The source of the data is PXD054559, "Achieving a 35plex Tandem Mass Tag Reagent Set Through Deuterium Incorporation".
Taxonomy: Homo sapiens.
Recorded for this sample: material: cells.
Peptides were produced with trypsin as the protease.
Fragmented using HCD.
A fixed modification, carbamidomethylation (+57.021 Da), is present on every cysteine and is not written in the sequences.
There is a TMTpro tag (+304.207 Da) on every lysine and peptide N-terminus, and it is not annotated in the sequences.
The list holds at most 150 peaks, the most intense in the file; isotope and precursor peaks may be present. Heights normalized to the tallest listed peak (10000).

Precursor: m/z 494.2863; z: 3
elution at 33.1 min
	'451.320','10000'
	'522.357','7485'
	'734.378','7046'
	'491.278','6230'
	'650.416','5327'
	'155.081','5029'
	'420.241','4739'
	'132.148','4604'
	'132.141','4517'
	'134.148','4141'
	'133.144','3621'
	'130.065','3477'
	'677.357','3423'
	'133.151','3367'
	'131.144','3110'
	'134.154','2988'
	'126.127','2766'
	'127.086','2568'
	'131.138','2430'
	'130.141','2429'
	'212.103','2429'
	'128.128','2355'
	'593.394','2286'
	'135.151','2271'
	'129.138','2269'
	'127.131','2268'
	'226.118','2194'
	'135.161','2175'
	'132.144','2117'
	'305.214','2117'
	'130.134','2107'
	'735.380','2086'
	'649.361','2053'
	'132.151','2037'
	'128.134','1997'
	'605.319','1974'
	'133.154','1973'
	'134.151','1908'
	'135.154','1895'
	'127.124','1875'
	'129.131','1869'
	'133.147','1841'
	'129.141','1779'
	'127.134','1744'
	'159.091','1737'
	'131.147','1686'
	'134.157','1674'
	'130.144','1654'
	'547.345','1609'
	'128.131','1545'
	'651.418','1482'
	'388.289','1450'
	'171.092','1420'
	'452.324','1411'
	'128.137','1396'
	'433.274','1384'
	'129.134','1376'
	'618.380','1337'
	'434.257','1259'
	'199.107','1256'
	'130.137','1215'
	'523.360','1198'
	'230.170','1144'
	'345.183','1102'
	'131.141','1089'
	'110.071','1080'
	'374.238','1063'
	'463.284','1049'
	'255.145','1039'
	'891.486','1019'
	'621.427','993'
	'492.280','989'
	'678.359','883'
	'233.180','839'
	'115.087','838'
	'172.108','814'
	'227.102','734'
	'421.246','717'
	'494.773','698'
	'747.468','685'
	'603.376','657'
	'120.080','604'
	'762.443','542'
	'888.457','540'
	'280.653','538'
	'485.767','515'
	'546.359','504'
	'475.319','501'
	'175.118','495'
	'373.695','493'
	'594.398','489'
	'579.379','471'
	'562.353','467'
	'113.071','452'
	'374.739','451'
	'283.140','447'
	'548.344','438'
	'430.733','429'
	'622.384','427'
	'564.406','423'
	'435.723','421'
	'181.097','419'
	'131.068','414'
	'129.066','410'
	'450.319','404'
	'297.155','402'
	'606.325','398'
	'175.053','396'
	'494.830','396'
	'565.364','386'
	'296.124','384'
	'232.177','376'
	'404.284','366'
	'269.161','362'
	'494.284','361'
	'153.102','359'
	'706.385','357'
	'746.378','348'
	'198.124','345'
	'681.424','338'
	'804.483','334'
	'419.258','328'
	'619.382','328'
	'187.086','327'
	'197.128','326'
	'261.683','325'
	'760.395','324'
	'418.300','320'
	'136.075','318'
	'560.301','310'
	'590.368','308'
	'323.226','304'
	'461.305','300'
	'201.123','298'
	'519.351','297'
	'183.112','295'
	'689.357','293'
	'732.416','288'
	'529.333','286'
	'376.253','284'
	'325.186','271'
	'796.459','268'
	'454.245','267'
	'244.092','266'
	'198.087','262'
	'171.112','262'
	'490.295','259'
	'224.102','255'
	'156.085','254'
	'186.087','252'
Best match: DAWGPGAAK [0.99]
Modifications: only the fixed ones
Precursor mass error: +2.7 ppm
Intensity explained: 77%
Bonds covered: 8 of 8
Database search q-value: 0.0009
Fragment matches: 126.127 = tag reporter | 127.086 = int. GP-CO | 127.124 = tag reporter | 127.131 = tag reporter | 127.134 = tag reporter | 128.128 = tag reporter | 128.131 = tag reporter | 128.134 = tag reporter | 128.137 = tag reporter | 129.066 = int. GA | 129.131 = tag reporter | 129.134 = tag reporter | 129.138 = tag reporter | 129.141 = tag reporter | 130.134 = tag reporter | 130.137 = tag reporter | 130.141 = tag reporter | 130.144 = tag reporter | 131.138 = tag reporter | 131.141 = tag reporter | 131.144 = tag reporter | 131.147 = tag reporter | 132.141 = tag reporter | 132.144 = tag reporter | 132.148 = tag reporter | 132.151 = tag reporter | 133.144 = tag reporter | 133.147 = tag reporter | 133.151 = tag reporter | 133.154 = tag reporter | 134.148 = tag reporter | 134.151 = tag reporter | 134.154 = tag reporter | 134.157 = tag reporter | 135.151 = tag reporter | 135.154 = tag reporter | 135.161 = tag reporter | 155.081 = int. GP | 156.085 = int. GP M+1 | 159.091 = immonium W | 212.103 = int. GPG | 226.118 = int. PGA | 261.683 = y2++ | 283.140 = int. GPGA | 297.155 = int. PGAA | 305.214 = tag ion | 374.238 = y5++ | 374.739 = y5++ M+1 | 420.241 = b1 | 421.246 = b1 M+1 | 451.320 = y1 | 452.324 = y1 M+1 | 463.284 = a2 | 491.278 = b2 | 492.280 = b2 M+1 | 494.284 = precursor+++ | 522.357 = y2 | 523.360 = y2 M+1 | 593.394 = y3 | 594.398 = y3 M+1 | 649.361 = a3 | 650.416 = y4 | 651.418 = y4 M+1 | 677.357 = b3 | 678.359 = b3 M+1 | 706.385 = a4 | 734.378 = b4 | 735.380 = b4 M+1 | 747.468 = y5 | 804.483 = y6 | 888.457 = b6